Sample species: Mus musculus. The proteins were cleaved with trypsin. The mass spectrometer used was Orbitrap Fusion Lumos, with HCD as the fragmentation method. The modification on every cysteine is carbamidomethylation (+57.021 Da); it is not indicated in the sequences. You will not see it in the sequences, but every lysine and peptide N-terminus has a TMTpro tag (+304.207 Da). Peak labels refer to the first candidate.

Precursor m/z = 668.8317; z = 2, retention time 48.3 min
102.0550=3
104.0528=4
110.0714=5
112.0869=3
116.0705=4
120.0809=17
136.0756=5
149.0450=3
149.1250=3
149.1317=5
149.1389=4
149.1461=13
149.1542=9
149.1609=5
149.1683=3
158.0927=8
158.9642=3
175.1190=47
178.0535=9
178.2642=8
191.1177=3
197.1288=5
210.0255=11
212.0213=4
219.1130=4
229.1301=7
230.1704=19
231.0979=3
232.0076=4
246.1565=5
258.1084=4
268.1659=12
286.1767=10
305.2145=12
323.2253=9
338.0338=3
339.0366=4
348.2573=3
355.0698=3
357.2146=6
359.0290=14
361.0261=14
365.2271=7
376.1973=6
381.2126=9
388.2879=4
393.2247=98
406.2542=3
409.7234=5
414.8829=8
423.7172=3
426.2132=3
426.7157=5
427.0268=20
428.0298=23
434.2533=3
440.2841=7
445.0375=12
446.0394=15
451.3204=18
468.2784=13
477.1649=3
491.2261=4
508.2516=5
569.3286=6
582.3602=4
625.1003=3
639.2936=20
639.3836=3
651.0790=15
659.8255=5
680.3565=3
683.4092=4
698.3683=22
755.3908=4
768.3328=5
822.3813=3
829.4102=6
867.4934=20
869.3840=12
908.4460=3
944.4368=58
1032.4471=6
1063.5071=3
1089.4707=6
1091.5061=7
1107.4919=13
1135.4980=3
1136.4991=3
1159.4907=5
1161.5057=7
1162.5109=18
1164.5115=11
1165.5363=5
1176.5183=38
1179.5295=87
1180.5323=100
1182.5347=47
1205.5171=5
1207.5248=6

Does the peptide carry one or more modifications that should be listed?
No.

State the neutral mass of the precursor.
Computed: 1335.649 Da. Method: (m/z − 1.00728) × 2.

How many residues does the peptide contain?
The peptide is 8 residues long.

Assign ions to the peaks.
| m/z | ion |
|---|---|
| 175.1190 | y1 |
| 246.1565 | y2 |
| 393.2247 | y3 |
| 508.2516 | y4 |
| 639.2936 | y5 |
| 768.3328 | y6 |
| 869.3840 | y7 |
| 468.2784 | b1 |
| 569.3286 | b2 |
| 698.3683 | b3 |
| 829.4102 | b4 |
| 944.4368 | b5 |
| 1091.5061 | b6 |
| 158.0927 | y1-NH3 |
| 229.1301 | y2-NH3 |
| 376.1973 | y3-NH3 |
| 491.2261 | y4-NH3 |
| 680.3565 | b3-H2O |
| 440.2841 | a1 |
| 1063.5071 | a6 |
| 659.8255 | parent-H2O++ |
| 477.1649 | internal TEMD |
| 102.0550 | imm. E |
| 104.0528 | imm. M |
| 112.0869 | imm. R-NH3 |
| 120.0809 | imm. F |
| 136.0756 | imm. Y |
| 305.2145 | cleaved tag |

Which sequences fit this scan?
YTEMDFAR (99%)

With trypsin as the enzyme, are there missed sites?
No missed sites.

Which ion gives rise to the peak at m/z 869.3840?
Ion: y7. m/z: 869.3840. Corresponds to the last 7 residues (TEMDFAR), charge 1+.

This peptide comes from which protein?
mRNA turnover protein 4 homolog (Mrto4, Q9D0I8), residues 119 to 126.

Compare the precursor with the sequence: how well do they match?
The theoretical value, m/z 668.8300, yields a relative error of +2.6 ppm.